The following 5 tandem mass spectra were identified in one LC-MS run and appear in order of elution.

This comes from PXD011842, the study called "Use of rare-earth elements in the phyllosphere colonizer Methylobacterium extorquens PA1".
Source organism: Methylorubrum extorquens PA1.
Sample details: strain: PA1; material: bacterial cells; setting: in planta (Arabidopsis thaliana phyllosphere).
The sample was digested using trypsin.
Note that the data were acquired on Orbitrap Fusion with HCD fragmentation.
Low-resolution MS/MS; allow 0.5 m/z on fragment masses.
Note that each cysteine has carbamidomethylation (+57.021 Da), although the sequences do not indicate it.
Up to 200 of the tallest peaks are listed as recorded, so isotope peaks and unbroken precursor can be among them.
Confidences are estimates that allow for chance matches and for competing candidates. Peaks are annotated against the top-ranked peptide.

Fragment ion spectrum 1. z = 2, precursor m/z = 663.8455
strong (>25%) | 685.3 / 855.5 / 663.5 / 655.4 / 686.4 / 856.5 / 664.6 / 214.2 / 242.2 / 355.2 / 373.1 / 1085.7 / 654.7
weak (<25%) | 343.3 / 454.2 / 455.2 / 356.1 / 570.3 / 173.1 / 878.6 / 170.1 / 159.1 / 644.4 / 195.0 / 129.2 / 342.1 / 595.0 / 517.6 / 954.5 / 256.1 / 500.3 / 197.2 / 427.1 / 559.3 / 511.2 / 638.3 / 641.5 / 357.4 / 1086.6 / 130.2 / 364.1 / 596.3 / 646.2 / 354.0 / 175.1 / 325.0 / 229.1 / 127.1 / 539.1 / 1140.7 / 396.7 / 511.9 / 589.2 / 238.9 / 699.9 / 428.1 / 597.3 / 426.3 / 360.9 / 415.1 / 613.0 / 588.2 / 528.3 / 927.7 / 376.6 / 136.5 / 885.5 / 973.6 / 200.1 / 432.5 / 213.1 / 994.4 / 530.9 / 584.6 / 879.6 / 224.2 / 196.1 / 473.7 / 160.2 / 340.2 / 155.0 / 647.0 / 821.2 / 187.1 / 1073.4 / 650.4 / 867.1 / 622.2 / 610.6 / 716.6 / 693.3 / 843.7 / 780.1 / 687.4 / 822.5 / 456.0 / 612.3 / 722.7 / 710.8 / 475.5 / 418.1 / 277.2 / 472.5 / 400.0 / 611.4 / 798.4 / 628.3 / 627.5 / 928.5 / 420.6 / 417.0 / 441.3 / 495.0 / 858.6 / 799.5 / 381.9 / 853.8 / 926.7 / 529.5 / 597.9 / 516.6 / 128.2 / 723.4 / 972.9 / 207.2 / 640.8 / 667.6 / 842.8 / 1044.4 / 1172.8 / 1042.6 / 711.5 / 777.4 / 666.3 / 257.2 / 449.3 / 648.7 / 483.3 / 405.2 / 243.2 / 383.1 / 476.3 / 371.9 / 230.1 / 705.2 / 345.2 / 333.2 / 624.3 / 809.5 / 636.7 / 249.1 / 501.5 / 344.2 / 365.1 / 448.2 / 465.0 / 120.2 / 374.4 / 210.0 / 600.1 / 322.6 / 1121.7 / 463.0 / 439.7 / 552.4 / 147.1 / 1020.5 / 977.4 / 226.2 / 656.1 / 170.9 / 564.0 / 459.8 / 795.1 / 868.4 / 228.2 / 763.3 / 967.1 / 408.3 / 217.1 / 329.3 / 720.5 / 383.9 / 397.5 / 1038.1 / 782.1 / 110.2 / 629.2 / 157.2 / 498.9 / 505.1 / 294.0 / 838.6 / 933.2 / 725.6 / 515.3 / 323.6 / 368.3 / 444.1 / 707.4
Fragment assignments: y1 (175.1); y3 (333.2); y6 (644.4); y8 (855.5); y9 (954.5); y10 (1085.7); b2 (242.2); b3 (373.1); b2-H2O (224.2); b3-H2O (355.2); b4-H2O (454.2); a2 (214.2); a3 (345.2); y8+i (856.5); y10+i (1086.6)
Match: QIMVPNPDVTGR
ID confidence: 99%
Alternative assignments: none
PTMs: none; Molecular formula: C56H95N17O18S; Species: Methylorubrum extorquens

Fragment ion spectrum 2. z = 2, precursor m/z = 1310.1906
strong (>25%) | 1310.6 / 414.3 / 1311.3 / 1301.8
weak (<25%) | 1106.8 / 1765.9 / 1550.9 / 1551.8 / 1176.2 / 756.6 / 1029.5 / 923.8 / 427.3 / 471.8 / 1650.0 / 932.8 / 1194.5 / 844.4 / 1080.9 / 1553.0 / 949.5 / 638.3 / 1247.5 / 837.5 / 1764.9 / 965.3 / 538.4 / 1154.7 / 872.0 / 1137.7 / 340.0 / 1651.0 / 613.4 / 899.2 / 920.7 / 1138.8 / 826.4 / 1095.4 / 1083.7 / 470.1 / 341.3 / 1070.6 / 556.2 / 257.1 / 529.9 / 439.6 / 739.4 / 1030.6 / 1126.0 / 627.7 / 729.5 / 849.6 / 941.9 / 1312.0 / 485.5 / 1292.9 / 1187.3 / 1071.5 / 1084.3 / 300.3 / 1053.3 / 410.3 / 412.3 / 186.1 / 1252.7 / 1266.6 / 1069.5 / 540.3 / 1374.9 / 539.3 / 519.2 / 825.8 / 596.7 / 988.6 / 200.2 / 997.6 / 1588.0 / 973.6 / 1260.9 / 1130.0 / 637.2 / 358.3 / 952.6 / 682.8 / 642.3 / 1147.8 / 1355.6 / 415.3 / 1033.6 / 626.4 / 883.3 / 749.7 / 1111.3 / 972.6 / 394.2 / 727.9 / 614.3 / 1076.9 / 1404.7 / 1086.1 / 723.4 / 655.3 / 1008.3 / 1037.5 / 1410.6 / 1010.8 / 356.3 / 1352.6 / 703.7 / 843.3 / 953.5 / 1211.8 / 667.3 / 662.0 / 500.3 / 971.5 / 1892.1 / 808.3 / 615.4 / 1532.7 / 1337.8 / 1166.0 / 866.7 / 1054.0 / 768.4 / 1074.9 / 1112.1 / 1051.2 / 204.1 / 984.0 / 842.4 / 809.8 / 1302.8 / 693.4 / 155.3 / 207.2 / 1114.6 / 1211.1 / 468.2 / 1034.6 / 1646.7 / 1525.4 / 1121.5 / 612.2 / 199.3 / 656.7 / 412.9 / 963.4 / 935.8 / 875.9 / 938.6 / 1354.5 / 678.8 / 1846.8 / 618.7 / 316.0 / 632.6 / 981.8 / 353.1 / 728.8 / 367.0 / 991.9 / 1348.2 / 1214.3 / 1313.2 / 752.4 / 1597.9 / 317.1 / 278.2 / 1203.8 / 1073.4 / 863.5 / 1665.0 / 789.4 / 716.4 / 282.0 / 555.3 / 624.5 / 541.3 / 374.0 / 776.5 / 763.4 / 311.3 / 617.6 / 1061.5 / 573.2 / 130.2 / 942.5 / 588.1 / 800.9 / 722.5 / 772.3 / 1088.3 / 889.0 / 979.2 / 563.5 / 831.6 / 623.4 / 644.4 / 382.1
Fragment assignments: y4 (414.3); y5 (485.5); y6 (613.4); y9 (971.5); y10 (1070.6); y14 (1550.9); y15 (1650.0); y16 (1764.9); y16(2+) (883.3); y17(2+) (932.8); y24(2+) (1260.9); b2 (199.3); b8 (756.6); b11 (1069.5); b18 (1892.1); y1-NH3 (130.2); y3-NH3 (300.3); y12-NH3 (1337.8); b6-H2O (538.4); b7-NH3 (638.3); b8-NH3 (739.4); b9-H2O (837.5); b10-H2O (952.6); a5 (427.3); a10 (942.5); y4+i (415.3); y14+i (1551.8); y15+i (1651.0)
Match: VVAGQTVTVDVPVHFVNEDQAPGIK
ID confidence: 99%
Alternative assignments: none
PTMs: none; Molecular formula: C117H187N31O37; Species: Methylorubrum extorquens

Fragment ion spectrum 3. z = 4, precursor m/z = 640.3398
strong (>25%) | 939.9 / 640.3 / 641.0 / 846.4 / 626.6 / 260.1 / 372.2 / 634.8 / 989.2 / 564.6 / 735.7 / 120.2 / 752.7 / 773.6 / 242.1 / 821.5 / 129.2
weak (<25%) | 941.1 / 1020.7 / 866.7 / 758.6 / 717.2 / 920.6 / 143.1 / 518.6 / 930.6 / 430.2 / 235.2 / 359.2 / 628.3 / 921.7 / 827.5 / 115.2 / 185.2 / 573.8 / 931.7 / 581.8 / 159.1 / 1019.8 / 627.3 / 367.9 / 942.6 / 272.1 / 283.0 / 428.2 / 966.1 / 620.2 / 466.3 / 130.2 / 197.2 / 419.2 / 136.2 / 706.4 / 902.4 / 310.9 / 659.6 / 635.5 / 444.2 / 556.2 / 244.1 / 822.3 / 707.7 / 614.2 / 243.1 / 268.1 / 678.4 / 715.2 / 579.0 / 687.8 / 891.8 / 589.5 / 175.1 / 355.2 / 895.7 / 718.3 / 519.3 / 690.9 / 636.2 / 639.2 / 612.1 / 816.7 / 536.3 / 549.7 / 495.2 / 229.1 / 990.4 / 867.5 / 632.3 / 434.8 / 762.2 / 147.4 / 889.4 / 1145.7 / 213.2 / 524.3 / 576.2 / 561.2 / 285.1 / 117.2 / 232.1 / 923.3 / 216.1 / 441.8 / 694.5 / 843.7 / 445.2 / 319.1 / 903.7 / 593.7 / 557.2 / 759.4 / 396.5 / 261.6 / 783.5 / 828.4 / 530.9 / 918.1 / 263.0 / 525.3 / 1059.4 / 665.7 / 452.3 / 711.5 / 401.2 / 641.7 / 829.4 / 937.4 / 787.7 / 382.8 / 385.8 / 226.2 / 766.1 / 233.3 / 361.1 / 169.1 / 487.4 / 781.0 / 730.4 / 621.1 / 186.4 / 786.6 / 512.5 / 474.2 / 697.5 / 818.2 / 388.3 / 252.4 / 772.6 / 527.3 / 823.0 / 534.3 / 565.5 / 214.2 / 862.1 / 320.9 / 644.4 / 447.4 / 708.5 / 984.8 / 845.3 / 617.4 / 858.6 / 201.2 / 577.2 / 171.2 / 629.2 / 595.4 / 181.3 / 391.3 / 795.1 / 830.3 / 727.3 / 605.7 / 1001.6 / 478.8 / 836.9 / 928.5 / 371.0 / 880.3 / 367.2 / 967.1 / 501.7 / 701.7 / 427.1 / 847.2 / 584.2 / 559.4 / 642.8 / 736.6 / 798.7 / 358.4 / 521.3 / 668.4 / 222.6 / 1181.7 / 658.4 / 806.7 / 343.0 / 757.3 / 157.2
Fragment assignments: y3 (372.2); y4 (487.4); y7 (758.6); y8 (889.4); y10 (1145.7); y14(2+) (752.7); y16(2+) (866.7); y18(2+) (966.1); b2 (143.1); b3 (242.1); b7 (628.3); b9 (827.5); b7+i (629.2); y7+i (759.4); b9+i (828.4)
Match: AAVLAAMKAPMAGVMQQMGLTDPKK
ID confidence: 99%
Alternative assignments: none
PTMs: none; Molecular formula: C110H192N30O31S4; Species: Methylorubrum extorquens

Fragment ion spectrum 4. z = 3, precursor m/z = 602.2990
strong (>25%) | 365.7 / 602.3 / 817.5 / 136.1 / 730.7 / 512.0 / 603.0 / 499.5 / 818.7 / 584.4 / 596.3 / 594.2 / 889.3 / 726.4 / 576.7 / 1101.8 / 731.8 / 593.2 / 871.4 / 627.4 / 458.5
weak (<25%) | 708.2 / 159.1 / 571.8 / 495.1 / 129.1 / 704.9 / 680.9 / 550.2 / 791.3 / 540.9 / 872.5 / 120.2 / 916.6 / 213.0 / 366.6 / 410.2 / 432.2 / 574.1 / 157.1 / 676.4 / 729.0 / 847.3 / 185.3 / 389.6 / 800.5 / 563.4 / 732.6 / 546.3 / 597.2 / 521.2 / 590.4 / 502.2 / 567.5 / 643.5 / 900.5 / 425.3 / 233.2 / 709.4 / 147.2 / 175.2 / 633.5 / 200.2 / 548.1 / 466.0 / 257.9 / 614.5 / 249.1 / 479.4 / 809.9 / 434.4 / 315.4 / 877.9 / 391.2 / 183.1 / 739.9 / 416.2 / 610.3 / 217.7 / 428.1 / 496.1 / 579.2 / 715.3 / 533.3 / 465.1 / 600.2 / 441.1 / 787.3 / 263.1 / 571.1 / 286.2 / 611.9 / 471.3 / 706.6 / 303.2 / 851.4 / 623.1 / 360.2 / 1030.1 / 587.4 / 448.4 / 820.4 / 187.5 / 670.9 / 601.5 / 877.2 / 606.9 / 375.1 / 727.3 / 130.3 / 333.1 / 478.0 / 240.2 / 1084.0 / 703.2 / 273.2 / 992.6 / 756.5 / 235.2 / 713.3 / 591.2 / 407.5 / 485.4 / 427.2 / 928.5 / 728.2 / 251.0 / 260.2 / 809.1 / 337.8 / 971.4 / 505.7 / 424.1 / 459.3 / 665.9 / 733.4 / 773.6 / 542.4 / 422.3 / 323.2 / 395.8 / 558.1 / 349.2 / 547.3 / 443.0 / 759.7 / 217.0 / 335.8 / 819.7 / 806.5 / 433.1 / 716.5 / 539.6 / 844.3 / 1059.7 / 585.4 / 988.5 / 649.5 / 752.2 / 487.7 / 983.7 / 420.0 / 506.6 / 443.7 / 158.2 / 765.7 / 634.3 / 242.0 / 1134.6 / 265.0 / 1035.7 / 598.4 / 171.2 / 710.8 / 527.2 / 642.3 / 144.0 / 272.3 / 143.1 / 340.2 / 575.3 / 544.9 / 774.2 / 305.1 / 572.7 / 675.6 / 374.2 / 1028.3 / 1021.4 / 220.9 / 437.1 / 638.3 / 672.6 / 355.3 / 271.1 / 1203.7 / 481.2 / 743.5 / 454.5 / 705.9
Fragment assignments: y1 (147.2); y2 (260.2); y3 (391.2); y6 (730.7); y7 (817.5); y8 (916.6); b7 (726.4); b8 (889.3); b9 (988.5); b12(2+) (643.5); b14(2+) (773.6); y5 or y11(2+) (633.5); precursor-H2O(3+) (596.3); Y immonium (136.1); b7+i (727.3); y7+i (818.7)
Match: VPDNNADYVSPLEMLK
ID confidence: 90%
Alternative assignments: none
PTMs: none; Molecular formula: C79H125N19O27S

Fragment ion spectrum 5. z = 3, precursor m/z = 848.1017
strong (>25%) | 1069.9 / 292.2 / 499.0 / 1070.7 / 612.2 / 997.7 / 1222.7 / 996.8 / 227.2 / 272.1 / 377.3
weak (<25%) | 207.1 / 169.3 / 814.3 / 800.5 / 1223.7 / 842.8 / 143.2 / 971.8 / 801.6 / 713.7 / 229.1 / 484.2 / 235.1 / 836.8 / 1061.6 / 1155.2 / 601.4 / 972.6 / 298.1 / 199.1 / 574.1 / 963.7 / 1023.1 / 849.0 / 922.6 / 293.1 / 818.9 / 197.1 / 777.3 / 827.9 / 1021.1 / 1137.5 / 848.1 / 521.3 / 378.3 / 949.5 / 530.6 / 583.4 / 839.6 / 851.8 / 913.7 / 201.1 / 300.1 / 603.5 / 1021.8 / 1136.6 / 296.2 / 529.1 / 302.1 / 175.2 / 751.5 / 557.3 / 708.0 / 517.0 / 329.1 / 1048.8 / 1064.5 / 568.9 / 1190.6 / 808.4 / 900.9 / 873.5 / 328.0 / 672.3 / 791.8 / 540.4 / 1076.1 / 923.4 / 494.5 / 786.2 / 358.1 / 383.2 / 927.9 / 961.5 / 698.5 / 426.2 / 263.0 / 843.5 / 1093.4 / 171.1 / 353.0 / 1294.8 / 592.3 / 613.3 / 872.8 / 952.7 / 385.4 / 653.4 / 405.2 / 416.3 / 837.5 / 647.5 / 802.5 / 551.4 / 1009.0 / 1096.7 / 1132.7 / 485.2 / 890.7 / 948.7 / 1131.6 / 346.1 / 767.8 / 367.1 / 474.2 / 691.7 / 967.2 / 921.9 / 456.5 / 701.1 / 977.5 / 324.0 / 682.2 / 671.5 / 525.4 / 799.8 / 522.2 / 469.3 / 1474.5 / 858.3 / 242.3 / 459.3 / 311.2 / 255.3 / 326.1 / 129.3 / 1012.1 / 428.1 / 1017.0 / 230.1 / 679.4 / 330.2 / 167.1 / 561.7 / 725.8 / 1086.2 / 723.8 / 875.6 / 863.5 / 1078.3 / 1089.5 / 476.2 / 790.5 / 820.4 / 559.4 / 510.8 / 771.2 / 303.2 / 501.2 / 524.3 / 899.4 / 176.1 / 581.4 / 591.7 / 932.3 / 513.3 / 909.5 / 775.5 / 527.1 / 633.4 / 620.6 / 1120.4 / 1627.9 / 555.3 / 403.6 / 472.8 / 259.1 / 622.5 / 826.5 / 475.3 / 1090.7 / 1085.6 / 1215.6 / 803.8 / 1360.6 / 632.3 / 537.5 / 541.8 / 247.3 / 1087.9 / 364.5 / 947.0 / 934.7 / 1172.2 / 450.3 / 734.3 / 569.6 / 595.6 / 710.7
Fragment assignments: y1 (175.2); y2 (272.1); y3 (385.4); y4 (484.2); y5 (612.2); y7 (800.5); y8 (899.4); y9 (996.8); y9(2+) (499.0); y11 (1222.7); b2 (229.1); b3 (358.1); b4 (521.3); b7 (820.4); b10 (1136.6); b19-H2O(2+) (1021.1); a2 (201.1); y4+i (485.2); b4+i (522.2); y5+i (613.3); y11+i (1223.7)
Match: VEEYVAEQMGLAPEPVSTQVIPR
ID confidence: 99%
Alternative assignments: none
PTMs: none; Molecular formula: C112H180N28O37S